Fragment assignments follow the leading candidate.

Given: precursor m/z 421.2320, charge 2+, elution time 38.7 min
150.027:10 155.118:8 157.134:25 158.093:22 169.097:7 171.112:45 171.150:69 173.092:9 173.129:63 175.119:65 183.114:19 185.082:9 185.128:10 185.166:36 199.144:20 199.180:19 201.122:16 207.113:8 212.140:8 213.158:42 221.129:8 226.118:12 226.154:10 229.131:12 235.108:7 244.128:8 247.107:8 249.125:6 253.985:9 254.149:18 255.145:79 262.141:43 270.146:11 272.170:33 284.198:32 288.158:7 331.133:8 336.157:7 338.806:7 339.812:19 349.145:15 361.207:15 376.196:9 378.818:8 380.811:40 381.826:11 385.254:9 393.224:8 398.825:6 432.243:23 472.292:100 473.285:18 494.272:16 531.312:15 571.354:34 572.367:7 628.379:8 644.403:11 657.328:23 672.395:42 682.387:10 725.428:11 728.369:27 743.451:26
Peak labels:
y1 +R 175.119
y3 +FA 393.224
y4 +T 494.272
y5 +Y 657.328
y6 +A 728.369
b2 +IA 185.128
y1-NH3 158.093
y2-NH3 229.131
y3-NH3 376.196
a2 157.134
Rank 1: IAYTFAR, 98%
Monoisotopic mass: 840.4494 Da
Bonds covered: 5 of 6
Neutral mass: 840.449 Da

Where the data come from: Sample origin: Homo sapiens. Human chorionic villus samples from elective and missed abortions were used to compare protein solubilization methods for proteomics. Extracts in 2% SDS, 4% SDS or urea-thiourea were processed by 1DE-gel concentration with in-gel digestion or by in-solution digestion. Enzyme used for proteolysis: trypsin. Instrument used: Q Exactive.